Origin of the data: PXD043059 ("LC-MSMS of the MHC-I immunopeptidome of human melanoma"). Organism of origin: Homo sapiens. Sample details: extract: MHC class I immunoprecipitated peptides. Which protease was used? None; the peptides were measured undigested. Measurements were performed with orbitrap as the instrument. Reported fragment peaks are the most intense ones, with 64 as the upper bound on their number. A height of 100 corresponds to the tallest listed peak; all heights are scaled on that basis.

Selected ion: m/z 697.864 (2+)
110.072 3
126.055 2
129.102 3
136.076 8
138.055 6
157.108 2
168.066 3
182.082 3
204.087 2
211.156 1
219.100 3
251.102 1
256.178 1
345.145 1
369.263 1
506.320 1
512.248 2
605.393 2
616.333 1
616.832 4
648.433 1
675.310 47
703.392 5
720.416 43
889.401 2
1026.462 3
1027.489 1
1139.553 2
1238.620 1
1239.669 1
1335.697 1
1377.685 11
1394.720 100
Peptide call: RVLHVDSRSYY
Chance of being right: 99%
Could also be: none
PTMs: none
Molecular formula: C62H95N19O18
Calculated mass: 1393.7102 Da
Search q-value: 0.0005
Species: Homo sapiens
Measured neutral mass: 1393.713 Da
Residues whose order the peaks leave open: S7-S9
Identified fragments: [(182.082, "y1"), (345.145, "y2"), (675.310, "y5"), (889.401, "y7"), (1026.462, "y8"), (1139.553, "y9"), (1238.620, "y10"), (256.178, "b2"), (369.263, "b3"), (506.320, "b4"), (605.393, "b5"), (720.416, "b6"), (703.392, "b6-17"), (1394.720, "prec"), (251.102, "SY internal"), (110.072, "immonium H"), (136.076, "immonium Y")]